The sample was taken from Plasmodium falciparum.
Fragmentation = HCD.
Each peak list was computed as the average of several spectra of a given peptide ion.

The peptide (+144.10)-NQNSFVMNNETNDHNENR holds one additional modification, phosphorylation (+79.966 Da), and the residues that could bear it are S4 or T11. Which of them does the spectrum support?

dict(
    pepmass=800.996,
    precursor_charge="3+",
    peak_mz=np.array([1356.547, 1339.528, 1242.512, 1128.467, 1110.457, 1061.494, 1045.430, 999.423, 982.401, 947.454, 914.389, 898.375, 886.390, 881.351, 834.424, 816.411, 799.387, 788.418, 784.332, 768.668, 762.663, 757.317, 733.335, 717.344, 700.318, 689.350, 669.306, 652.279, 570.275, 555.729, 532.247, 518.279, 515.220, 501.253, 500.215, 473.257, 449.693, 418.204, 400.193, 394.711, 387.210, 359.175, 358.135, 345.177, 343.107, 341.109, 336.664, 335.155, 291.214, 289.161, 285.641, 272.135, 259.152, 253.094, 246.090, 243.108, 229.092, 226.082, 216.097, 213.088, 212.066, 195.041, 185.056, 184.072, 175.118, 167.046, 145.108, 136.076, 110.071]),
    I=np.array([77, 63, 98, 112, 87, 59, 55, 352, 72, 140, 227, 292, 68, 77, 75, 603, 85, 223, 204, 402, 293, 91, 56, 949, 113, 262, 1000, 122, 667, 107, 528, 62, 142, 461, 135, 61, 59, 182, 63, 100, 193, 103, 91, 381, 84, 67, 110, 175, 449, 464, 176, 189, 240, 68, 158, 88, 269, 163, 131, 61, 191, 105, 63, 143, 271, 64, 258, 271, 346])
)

The modification is placed on S4, which gives (+144.10)-NQNS(+79.97)FVMNNETNDHNENR. With the modification on S4 there is a fit to y(8)++ at 500.215, b(6)+ at 914.389 and y(8)+ at 999.423; with it on T11 there is not.

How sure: confident, 99%
What each peak is:
110.071  immonium H
145.108  tag ion
175.118  y(1)+
216.097  internal TN
229.092  internal NN
243.108  internal QN
246.090  internal MN
253.094  internal DH
259.152  b(1)+
272.135  y(2)-NH3+
289.161  y(2)+
335.155  y(5)++
358.135  internal NNE
387.210  b(2)+
400.193  y(3)-H2O+
418.204  y(3)+
449.693  y(7)++
473.257  a(3)+
500.215  y(8)++
501.253  b(3)+
515.220  y(4)-NH3+
532.247  y(4)+
555.729  y(9)-H2O++
570.275  b(4)-H3PO4+
652.279  y(5)-NH3+
669.306  y(5)+
717.344  b(5)-H3PO4+
784.332  y(6)+
816.411  b(6)-H3PO4+
881.351  y(7)-NH3+
886.390  a(6)+
898.375  y(7)+
914.389  b(6)+
947.454  b(7)-H3PO4+
982.401  y(8)-NH3+
999.423  y(8)+
1045.430  b(7)+
1061.494  b(8)-H3PO4+
1110.457  y(9)-H2O+
1128.467  y(9)+
1242.512  y(10)+
1339.528  y(11)-NH3+
1356.547  y(11)+